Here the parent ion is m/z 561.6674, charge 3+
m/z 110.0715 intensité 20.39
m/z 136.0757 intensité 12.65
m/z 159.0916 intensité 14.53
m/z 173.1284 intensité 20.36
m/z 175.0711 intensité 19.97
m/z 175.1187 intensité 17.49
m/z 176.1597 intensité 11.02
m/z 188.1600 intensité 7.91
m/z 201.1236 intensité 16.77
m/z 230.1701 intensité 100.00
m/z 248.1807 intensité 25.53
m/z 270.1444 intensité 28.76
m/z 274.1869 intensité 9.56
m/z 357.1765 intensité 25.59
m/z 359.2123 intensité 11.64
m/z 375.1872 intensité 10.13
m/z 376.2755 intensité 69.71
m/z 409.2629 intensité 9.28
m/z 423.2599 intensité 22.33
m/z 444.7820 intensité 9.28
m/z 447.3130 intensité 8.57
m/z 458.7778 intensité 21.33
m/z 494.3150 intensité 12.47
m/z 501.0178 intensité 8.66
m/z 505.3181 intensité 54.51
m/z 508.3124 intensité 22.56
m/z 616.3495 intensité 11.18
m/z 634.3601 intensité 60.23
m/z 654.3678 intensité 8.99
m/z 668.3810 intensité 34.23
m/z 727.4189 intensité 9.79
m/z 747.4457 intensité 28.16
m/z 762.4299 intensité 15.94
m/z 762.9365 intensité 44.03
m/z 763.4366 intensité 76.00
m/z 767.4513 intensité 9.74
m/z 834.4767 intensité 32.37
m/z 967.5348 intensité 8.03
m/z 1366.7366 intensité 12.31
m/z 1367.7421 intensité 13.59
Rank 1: [TMT6plex]-EK[TMT6plex]EAVYEK[TMT6plex] (99%)
Mods: a TMT 6/10/11-plex tag on the N-terminus, a TMT 6/10/11-plex tag on K2 and a TMT 6/10/11-plex tag on K8 | Molecular formula: C68[13C]12H130N13[15N]3O22 | Calculated mass: 1681.9859 Da | Precursor error: -3.3 ppm | Bond coverage: 7 of 7 | Organism: Equus caballus | Measured neutral mass: 1681.980 Da
Ion assignments: y1 (376.2755), y2 (505.3181), y3 (668.3810), y4 (767.4513), y6 (967.5348), b1 (359.2123), b3(2+) (423.2599), b4(2+) (458.7778), b5(2+) (508.3124), b7(2+) (654.3678), immonium Y (136.0757), whole tag (230.1701)

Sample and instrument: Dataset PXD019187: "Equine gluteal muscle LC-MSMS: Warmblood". The biological source of the sample is Equus caballus. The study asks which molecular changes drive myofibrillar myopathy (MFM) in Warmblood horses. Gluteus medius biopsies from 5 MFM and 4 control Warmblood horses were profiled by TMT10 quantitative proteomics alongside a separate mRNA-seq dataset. The sample: strain: Warmblood; material: gluteus medius muscle; mixed groups: myofibrillar myopathy and control horses in one TMT10 set; extract: RIPA buffer protein extract, tryptic peptides. The sample was digested using trypsin. Instrument = Q Exactive HF.